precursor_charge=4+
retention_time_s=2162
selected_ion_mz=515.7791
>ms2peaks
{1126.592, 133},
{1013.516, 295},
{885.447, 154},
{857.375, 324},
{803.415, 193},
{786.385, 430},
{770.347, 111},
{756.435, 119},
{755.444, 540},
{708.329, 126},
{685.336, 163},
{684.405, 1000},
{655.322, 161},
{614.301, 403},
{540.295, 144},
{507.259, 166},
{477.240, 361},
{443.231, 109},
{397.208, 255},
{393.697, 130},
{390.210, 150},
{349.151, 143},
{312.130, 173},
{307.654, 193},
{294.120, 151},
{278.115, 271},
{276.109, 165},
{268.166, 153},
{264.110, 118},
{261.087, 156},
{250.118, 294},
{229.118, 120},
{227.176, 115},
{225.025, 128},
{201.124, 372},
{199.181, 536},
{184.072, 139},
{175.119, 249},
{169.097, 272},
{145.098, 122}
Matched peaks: 175.119 [y(1) +R] | 390.210 [y(4) +SAG] | 477.240 [y(5) +S] | 614.301 [y(6) +H] | 307.654 [y(6)^2] | 685.336 [y(7) +A] | 229.118 [y(7)^3] | 786.385 [y(8) +T] | 393.697 [y(8)^2] | 885.447 [y(9) +V] | 443.231 [y(9)^2] | 1013.516 [y(11) +GA] | 507.259 [y(11)^2] | 1126.592 [y(12) +I] | 227.176 [b(2) +LL] | 199.181 [a(2)] | 268.166 [int PAV] | 294.120 [int SSH-H2O] | 312.130 [int SSH] | 397.208 [int PAVE]
Candidates, best first: {"LLSSHPAVEIGAVTAHSSAGR": "moderate, 80%", "LLTSHPGVEIGAVTAHSSAGR": "very weak, 20%"}
Observed mass: 2059.087 Da

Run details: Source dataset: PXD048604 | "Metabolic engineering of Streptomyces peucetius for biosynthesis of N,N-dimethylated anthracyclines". Sample from Streptomyces peucetius subsp. caesius. Digest: trypsin. Fragmentation was carried out by HCD, with Q Exactive HF as the instrument.